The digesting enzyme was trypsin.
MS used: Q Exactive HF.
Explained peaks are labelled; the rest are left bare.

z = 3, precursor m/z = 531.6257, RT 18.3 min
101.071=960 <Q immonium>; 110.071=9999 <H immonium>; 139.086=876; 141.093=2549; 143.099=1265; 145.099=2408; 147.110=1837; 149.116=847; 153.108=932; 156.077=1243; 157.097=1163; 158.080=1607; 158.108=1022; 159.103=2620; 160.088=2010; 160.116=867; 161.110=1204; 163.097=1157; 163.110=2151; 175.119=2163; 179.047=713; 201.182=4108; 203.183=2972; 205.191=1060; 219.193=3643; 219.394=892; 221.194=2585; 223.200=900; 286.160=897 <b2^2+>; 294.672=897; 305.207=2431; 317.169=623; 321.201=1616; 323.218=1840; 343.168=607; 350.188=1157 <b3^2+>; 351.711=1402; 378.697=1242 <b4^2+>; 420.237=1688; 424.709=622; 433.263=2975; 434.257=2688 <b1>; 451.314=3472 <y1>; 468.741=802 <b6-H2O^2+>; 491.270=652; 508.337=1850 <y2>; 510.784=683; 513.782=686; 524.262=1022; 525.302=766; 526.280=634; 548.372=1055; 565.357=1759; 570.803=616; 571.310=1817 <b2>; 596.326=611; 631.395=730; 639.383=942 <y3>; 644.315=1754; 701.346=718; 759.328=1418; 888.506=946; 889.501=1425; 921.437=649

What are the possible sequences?
  [+304.2054]-EHQGPTMGK[+304.2054] [99%]

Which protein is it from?
protein-tyrosine-phosphatase (C7M84_014615, A0A3R7PDA6), residues 244 to 252.

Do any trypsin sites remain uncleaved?
No missed cleavages.